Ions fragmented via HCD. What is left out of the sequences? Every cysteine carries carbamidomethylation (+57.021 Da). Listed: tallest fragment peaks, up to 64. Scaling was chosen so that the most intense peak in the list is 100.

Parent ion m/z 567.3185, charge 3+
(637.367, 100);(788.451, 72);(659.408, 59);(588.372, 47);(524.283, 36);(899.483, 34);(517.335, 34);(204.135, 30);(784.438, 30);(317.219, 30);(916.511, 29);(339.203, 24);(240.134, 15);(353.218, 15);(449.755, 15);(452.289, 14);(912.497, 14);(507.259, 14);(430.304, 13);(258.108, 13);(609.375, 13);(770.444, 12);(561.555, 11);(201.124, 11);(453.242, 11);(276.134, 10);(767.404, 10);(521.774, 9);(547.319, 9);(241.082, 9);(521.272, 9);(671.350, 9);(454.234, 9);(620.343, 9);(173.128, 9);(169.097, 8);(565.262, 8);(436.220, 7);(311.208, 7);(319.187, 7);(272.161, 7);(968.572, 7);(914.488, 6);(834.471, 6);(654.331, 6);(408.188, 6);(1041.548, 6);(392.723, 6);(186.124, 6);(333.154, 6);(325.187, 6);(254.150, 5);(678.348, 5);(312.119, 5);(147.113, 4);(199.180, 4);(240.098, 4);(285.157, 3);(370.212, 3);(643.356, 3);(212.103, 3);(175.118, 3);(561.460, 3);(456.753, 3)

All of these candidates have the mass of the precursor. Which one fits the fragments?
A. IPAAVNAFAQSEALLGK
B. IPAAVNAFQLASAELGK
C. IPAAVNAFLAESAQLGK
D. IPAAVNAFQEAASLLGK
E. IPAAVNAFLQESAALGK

Answer D: IPAAVNAFQEAASLLGK. Match counts for b and y ions: 9 for A, 10 for B, 9 for C, 14 for D and 8 for E.

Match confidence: 99%
Assigned peaks:
mz,ion
147.113,y_1
169.097,int PA
173.128,int SL-CO
186.124,y_2-H2O
201.124,int SL
204.135,y_2
240.098,int QE-H2O
240.134,int PAA
254.150,int ASL-H2O
258.108,int QE
272.161,int ASL
276.134,int FQ
285.157,int AVN
317.219,y_3
333.154,int NAF
339.203,int PAAV
353.218,b_4
430.304,y_4
449.755,y_9-H2O 2+
452.289,b_5
517.335,y_5
524.283,int PAAVNA
588.372,y_6
609.375,a_7
620.343,b_7-NH3
637.367,b_7
659.408,y_7
767.404,b_8-NH3
770.444,y_8-H2O
784.438,b_8
788.451,y_8
899.483,y_9-NH3
912.497,b_9
916.511,y_9